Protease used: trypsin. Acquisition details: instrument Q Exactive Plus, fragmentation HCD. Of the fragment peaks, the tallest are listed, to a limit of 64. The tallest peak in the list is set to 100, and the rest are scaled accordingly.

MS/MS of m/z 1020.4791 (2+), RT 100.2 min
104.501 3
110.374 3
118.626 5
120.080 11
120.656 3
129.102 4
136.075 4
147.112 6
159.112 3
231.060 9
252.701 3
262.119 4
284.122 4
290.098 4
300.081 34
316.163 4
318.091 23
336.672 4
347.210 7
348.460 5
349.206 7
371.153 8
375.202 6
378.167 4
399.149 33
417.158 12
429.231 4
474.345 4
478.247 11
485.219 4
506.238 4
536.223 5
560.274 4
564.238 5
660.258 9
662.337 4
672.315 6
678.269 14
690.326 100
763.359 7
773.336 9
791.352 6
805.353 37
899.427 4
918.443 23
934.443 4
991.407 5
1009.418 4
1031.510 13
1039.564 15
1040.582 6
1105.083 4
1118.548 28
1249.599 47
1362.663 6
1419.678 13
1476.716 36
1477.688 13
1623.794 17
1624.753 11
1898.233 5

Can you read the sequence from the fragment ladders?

Precursor neutral mass is 2038.944 Da (m/z 1020.4791, charge state 2+).

y ions: C-terminus first, starting mass water plus a proton (19.018):
y1 147.112: +128.094 = K
y3 349.206: +202.094 = possibly A + M, or T + T (order not shown)
y4 478.247: +129.041 = E
y6 690.326: +212.079 = possibly D + P (order not shown)
y7 805.353: +115.027 = D
y8 918.443: +113.090 = L/I
y9 1031.510: +113.067 = L/I
y10 1118.548: +87.038 = S
y11 1249.599: +131.051 = M
y12 1362.663: +113.064 = L/I
y? 1476.716: +114.053 = possibly N, or G + G
y? 1623.794: +147.078 = F
Delta (MH+ - last y): 416.16 = residues not identified by this step

In the b series, reading runs from the N-terminus and begins at a proton (1.007):
b2 231.060: +230.053 = possibly D + D
b3 318.091: +87.031 = S
b4 417.158: +99.067 = V
b? 678.269: +261.111 = possibly F + N (order not shown)
b? 791.352: +113.083 = L/I
b? 1009.418: +218.066 = possibly A + M(+15.99), or M + S (order not shown)

That gives (230.053 Da)SVF(114.053 Da)LMSLLD(212.079 Da)E(202.094 Da)K; these steps do not settle the rest. L is written for L/I.

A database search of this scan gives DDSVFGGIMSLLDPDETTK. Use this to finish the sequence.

230.053 Da is DD, whose residues add up to 230.054.
114.053 Da is GG, whose residues add up to 114.043.
212.079 Da is PD, whose residues add up to 212.080.
202.094 Da is TT, whose residues add up to 202.095.
The whole peptide comes to 2038.941 Da, against 2038.944 measured.

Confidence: almost certain, 99%
Peak identities: 690.33: y6, 1249.60: y11, 805.35: y7, 1476.72: y14, 300.08: b3-H2O, 399.15: b4-H2O, 1118.55: y10, 918.44: y8, 318.09: b3, 1623.79: y15, 678.27: b7, 1031.51: y9, 417.16: b4, 478.25: y4, 120.08: immonium F, 660.26: b7-H2O, 773.34: b8-H2O, 231.06: b2, 349.21: y3, 763.36: a8, 375.20: int. FGGI, 147.11: y1, 672.32: y6-H2O, 1362.66: y12, 791.35: b8, 991.41: b10-H2O, 1009.42: b10, 262.12: int. FGG, 429.23: int. SLLD, 290.10: a3, 129.10: y1-H2O